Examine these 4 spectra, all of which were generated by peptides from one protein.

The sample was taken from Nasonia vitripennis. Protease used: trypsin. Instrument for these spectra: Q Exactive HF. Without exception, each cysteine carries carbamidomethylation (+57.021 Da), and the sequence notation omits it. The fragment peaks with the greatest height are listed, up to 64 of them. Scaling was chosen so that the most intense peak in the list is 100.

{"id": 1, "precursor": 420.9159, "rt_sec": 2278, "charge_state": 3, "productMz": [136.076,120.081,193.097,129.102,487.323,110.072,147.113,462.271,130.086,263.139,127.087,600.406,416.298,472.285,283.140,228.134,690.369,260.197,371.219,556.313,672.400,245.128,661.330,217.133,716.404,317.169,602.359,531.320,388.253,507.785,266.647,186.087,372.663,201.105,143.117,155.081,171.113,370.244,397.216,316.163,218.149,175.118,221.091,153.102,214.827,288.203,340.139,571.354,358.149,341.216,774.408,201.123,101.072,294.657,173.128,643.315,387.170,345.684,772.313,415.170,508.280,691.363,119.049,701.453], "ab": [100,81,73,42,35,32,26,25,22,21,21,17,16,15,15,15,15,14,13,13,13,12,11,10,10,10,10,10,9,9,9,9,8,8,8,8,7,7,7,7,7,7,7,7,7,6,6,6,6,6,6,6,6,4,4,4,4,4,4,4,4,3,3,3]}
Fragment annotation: y1 +K at 147.113, y2 +L at 260.197, y3 +Q at 388.253, y4 +V at 487.323, y5 +L at 600.406, y6 +T at 701.453, y10^2 at 602.359, b2 +GP at 155.081, b4 +NK at 397.216, b6 +YT at 661.330, b7 +L at 774.408, y1-H2O at 129.102, y1-NH3 at 130.086, y3-H2O at 370.244, b6-H2O at 643.315, a2 at 127.087, internal LVQ at 341.216, imm. Q at 101.072, imm. Y at 136.076
Peptide: GPNKYTLVQLK
Assignment confidence: 99%
Runners-up: none

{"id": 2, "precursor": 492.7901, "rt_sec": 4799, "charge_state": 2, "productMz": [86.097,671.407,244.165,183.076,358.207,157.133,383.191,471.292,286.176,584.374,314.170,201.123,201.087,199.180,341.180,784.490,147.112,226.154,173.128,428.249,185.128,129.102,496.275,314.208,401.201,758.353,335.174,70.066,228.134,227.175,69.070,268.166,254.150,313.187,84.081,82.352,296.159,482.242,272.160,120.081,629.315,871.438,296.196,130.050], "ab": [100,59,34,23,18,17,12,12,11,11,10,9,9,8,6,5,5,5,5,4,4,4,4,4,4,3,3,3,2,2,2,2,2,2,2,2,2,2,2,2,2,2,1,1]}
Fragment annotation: y1 +K at 147.112, y2 +P at 244.165, y3 +N at 358.207, y4 +L at 471.292, y5 +L at 584.374, y6 +S at 671.407, y7 +I at 784.490, b1 +(+42.01)-S at 130.050, b2 +A at 201.087, b3 +I at 314.170, b4 +S at 401.201, y1-H2O at 129.102, y2-H2O at 226.154, y3-NH3 at 341.180, b2-H2O at 183.076, b3-H2O at 296.159, b4-H2O at 383.191, b5-H2O at 496.275, a3 at 286.176, internal AI-CO at 157.133, internal IS-CO at 173.128, internal AI at 185.128, internal IS at 201.123, internal LN at 228.134, internal AIS-H2O at 254.150, internal AIS at 272.160, internal ISL-H2O at 296.196, internal ISL at 314.208, internal SLLN at 428.249, imm. P at 70.066, imm. K-NH3 at 84.081, imm. L/I at 86.097
Peptide: (+42.01)-SAISLLNPK
Assignment confidence: 99%
Runners-up: none
Likely interfering peptide: ILEFFGMK, 2+, precursor 492.76. Ions: b2 at 227.175, y3 at 335.174, y4 at 482.242, y6 at 758.353, y7 at 871.438

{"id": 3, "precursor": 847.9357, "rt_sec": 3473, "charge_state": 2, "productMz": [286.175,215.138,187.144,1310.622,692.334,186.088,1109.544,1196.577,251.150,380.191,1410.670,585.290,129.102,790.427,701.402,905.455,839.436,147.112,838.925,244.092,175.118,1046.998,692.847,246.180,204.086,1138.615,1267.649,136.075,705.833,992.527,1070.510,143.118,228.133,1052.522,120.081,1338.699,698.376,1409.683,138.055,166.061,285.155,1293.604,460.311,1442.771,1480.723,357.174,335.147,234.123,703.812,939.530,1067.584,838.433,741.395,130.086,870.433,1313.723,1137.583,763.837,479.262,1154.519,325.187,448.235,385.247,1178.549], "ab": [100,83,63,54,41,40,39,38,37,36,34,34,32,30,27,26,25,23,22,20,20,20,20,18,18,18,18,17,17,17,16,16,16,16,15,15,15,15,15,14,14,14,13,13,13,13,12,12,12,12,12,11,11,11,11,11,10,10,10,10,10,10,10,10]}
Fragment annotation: y1 +K at 147.112, y2 +V at 246.180, y4 +TI at 460.311, y7 +SQD at 790.427, y8 +D at 905.455, y9 +F at 1052.522, y10 +G at 1109.544, y11 +S at 1196.577, y12 +N at 1310.622, y13 +V at 1409.683, y14 +A at 1480.723, b2 +TL at 215.138, b3 +A at 286.175, b4 +V at 385.247, y1-H2O at 129.102, y1-NH3 at 130.086, a2 at 187.144, parent-H2O^2 at 838.925, internal QD at 244.092, internal AVN at 285.155, imm. F at 120.081
Peptide: TLAVNSGFDSQDTIVK
Assignment confidence: 99%
Runners-up: none

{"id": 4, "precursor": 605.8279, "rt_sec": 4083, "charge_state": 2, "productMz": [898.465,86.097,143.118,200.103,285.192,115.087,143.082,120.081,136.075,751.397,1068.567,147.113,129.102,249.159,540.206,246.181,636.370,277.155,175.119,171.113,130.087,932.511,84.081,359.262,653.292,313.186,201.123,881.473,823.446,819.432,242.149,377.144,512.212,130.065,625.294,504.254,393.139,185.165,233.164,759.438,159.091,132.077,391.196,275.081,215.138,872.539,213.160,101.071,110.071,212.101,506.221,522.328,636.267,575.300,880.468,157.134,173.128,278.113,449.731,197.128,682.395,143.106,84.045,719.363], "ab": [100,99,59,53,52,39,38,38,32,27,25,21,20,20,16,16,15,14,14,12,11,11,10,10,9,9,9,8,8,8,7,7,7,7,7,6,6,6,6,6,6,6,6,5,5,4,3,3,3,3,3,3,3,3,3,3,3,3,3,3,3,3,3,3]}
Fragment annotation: y1 +K at 147.113, y2 +V at 246.181, y3 +I at 359.262, y4 +Y at 522.328, y5 +N at 636.370, y6 +D at 751.397, y7 +F at 898.465, y9 +GI at 1068.567, b2 +AA at 143.082, b3 +G at 200.103, b4 +I at 313.186, y1-H2O at 129.102, y1-NH3 at 130.087, a2 at 115.087, a4 at 285.192, internal GI-CO at 143.118, internal GI at 171.113, internal IV-CO at 185.165, internal IV at 213.160, internal AGI at 242.149, internal YI-CO at 249.159, internal YI at 277.155, internal NY at 278.113, internal FDN at 377.144, internal NYI at 391.196, internal DNY at 393.139, internal DNYI at 506.221, internal FDNY at 540.206, imm. K-NH3 at 84.081, imm. L/I at 86.097, imm. F at 120.081, imm. Y at 136.075
Peptide: AAGIFDNYIVK
Assignment confidence: 99%
Runners-up: none

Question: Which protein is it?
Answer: T-complex protein 1 subunit zeta (100116924, A0A7M7G7V0).

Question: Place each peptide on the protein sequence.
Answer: SAISLLNPK (2-10), GPNKYTLVQLK (378-388), TLAVNSGFDSQDTIVK (450-465), AAGIFDNYIVK (491-501).

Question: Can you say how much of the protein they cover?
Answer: covered=47; length=531 residues; coverage=9%